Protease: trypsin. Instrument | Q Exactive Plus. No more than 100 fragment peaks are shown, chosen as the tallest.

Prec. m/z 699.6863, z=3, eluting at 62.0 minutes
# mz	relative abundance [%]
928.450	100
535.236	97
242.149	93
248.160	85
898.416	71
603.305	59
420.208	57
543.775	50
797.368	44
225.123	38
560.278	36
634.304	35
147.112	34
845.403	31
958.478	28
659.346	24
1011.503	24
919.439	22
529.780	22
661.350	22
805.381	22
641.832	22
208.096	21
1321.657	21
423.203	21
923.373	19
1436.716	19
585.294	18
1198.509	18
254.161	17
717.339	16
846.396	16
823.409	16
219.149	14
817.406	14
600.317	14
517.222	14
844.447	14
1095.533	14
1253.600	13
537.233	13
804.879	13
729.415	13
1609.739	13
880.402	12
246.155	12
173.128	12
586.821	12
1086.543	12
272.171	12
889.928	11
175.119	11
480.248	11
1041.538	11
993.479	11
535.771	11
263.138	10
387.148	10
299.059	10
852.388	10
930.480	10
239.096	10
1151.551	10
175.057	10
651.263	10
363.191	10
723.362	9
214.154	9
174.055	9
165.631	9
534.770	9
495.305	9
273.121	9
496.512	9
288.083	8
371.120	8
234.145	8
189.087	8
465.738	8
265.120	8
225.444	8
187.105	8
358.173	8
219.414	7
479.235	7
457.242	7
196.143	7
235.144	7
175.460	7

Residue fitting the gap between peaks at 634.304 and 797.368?
A difference of 163.064 is observed; it matches tyrosine (Y), residue mass 163.063.

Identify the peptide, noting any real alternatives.
  IQPRPHDNQLTYVN[Deamidated]GDTK	99%

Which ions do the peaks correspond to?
[(147.112, "y1"), (248.160, "y2"), (363.191, "y3"), (420.208, "y4"), (535.236, "y5"), (634.304, "y6"), (797.368, "y7"), (898.416, "y8"), (1011.503, "y9"), (1253.600, "y11"), (928.450, "y16^2"), (242.149, "b2"), (495.305, "b4"), (729.415, "b6"), (844.447, "b7"), (958.478, "b8"), (1086.543, "b9"), (543.775, "b9^2"), (600.317, "b10^2"), (517.222, "y5-H2O"), (880.402, "y8-H2O"), (993.479, "y9-H2O"), (919.439, "y16-H2O^2"), (225.123, "b2-NH3"), (534.770, "b9-H2O^2"), (641.832, "b11-H2O^2"), (723.362, "b12-H2O^2"), (214.154, "a2"), (235.144, "int. YV-CO"), (254.161, "int. PR"), (263.138, "int. YV"), (265.120, "int. TY"), (288.083, "int. N[Deamidated]GD"), (387.148, "int. VN[Deamidated]GD"), (457.242, "int. NQLT"), (717.339, "int. PRPHDN")]

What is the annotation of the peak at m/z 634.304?
The peak at m/z 634.304 is y6: the last 6 residues (VNGDTK), charge 1+.

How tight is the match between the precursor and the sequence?
theoretical_mz=699.6835; error=+4.0 ppm.